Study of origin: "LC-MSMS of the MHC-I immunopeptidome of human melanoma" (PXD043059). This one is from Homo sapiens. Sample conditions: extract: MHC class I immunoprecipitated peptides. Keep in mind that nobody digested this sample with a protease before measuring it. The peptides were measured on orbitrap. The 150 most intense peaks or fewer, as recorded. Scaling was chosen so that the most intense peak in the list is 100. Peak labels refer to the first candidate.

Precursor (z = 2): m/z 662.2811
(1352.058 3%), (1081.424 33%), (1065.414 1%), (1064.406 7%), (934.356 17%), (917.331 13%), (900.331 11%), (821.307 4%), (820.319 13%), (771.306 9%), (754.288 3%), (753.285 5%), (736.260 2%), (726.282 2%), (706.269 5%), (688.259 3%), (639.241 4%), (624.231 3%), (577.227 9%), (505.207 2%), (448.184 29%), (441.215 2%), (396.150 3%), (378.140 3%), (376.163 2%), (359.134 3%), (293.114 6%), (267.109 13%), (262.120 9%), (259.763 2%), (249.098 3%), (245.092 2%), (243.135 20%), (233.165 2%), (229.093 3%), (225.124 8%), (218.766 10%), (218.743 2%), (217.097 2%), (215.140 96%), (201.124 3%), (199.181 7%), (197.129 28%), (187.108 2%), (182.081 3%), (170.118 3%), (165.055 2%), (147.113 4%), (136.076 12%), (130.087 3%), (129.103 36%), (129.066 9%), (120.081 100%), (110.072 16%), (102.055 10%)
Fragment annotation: 182.081 y1 +Y, 448.184 y3 +HE, 577.227 y4 +E, 706.269 y5 +E, 820.319 y6 +N, 934.356 y7 +N, 1081.424 y8 +F, 243.135 b2 +EI, 293.114 y2-H2O, 688.259 y5-H2O, 917.331 y7-NH3, 1064.406 y8-NH3, 225.124 b2-H2O, 102.055 a1, 215.140 a2, 229.093 int NN, 249.098 int EH-H2O, 262.120 int FN, 267.109 int EH, 376.163 int FNN, 378.140 int EEH-H2O, 396.150 int EEH, 505.207 int FNNE, 110.072 imm(H), 120.081 imm(F), 136.076 imm(Y), 1065.414 y8-NH3 isotope
Putative peptide: EIFNNEEHEY
Confidence: 0.99
Elemental formula: C58H78N14O22; Mass error: +4.6 ppm; Bonds covered: 7 of 9; From protein: F-box only protein 25 (FBXO25, Q8TCJ0); Location: 53-62; Stretches of unproven order: E1-I2, H8-E9